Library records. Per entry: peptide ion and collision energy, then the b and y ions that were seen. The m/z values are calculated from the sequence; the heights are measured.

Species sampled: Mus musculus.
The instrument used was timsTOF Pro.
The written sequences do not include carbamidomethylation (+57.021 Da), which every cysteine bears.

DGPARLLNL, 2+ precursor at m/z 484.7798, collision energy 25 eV
341.146[433] <b4>,
359.229[287] <y3>,
472.313[419] <y4>,
497.247[419] <b5>,
610.331[999] <b6>,
628.414[867] <y5>,
699.451[485] <y6>,
723.415[977] <b7>,
796.504[147] <y7>,
837.458[977] <b8>

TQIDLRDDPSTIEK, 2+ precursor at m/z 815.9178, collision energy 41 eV
343.198[227] <b3>,
389.239[730] <y3>,
577.319[378] <y5>,
674.372[579] <y6>,
727.410[176] <b6>,
789.399[437] <y7>,
842.437[260] <b7>,
957.464[999] <b8>,
1054.516[235] <b9>

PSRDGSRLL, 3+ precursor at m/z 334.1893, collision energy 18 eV
378.691[309] <b7++>,
401.287[148] <y3>,
408.738[176] <y7++>,
435.233[281] <b8++>,
452.254[999] <y8++>,
456.220[272] <b4>,
488.319[109] <y4>,
513.242[194] <b5>,
545.341[145] <y5>,
600.274[218] <b6>,
660.367[333] <y6>,
756.375[151] <b7>

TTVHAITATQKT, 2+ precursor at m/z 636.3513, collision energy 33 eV
302.171[684] <b3>,
376.219[851] <y3>,
439.230[934] <b4>,
477.267[305] <y4>,
510.267[675] <b5>,
548.304[370] <y5>,
623.351[999] <b6>,
649.352[657] <y6>,
724.399[351] <b7>,
762.436[870] <y7>,
795.436[592] <b8>,
833.473[472] <y8>,
896.484[398] <b9>,
970.532[703] <y9>,
1024.542[398] <b10>,
1069.600[574] <y10>

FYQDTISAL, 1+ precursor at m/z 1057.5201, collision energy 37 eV
439.198[999] <b3>,
504.303[487] <y5>,
619.330[462] <y6>,
768.356[937] <b6>,
855.388[849] <b7>,
926.425[575] <b8>

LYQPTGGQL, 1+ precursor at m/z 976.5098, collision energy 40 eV
405.213[720] <b3>,
502.266[999] <b4>,
572.304[705] <y6>,
603.314[558] <b5>,
660.335[455] <b6>,
700.362[940] <y7>,
717.357[867] <b7>,
845.415[338] <b8>

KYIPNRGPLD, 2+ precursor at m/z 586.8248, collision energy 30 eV
344.182[140] <y3>,
401.203[234] <y4>,
405.250[293] <b3>,
557.304[85] <y5>,
671.347[136] <y6>,
768.400[999] <y7>,
772.446[42] <b6>,
829.468[140] <b7>,
881.484[672] <y8>,
1044.547[293] <y9>

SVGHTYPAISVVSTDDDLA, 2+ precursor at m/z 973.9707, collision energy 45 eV
482.236[306] <b5>,
645.299[786] <b6>,
649.268[573] <y6>,
736.300[240] <y7>,
742.352[466] <b7>,
813.389[546] <b8>,
835.368[999] <y8>,
926.473[413] <b9>

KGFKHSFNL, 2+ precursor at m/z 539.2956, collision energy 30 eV
333.192[687] <b3>,
461.287[912] <b4>,
598.346[762] <b5>,
617.304[462] <y5>,
685.378[774] <b6>,
745.399[887] <y6>,
832.446[999] <b7>,
892.468[812] <y7>,
946.489[887] <b8>,
949.489[562] <y8>